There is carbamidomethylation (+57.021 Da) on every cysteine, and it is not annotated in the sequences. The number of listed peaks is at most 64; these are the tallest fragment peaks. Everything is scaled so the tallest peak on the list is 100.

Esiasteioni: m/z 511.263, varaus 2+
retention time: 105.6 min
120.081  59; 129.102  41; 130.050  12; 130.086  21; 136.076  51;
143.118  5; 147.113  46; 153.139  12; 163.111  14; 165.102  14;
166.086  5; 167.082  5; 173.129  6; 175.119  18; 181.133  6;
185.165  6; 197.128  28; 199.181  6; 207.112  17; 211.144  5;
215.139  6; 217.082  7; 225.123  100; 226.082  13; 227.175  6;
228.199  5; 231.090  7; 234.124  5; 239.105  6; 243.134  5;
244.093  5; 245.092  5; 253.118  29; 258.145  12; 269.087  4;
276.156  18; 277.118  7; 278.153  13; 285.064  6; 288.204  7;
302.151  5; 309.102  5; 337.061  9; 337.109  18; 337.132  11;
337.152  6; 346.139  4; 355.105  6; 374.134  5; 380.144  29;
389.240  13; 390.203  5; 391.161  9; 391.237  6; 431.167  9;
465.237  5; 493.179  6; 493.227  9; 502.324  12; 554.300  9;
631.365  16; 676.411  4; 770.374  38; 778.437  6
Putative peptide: (+42.01)-SNFELLEK
Probability correct: 0.90
Competing matches: n/a
Calculated monoisotopic mass: 1020.5128 Da | Cleavages seen: 7 of 7 | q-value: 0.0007 | Source protein: Protein-tyrosine kinase 2-beta (PTK2B, Q14289) | Measured neutral mass: 1020.511 Da
Fragment assignments:
120.081  imm F
129.102  y1-H2O
130.050  b1
130.086  y1-NH3
147.113  y1
226.082  b2-H2O
244.093  b2
258.145  y2-H2O
276.156  y2
374.134  b3-NH3
389.240  y3
390.203  internal FEL
391.161  b3
502.324  y4
631.365  y5
778.437  y6

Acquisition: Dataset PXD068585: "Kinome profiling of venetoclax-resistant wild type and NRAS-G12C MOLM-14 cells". In terms of species, the sample is from Homo sapiens. Conditions of this sample: strain: MOLM-14; material: cells; genotype: NRAS G12C; extract: multiplexed kinase inhibitor bead enrichment. The proteins were cleaved with trypsin. Measured on Q Exactive HF (HCD).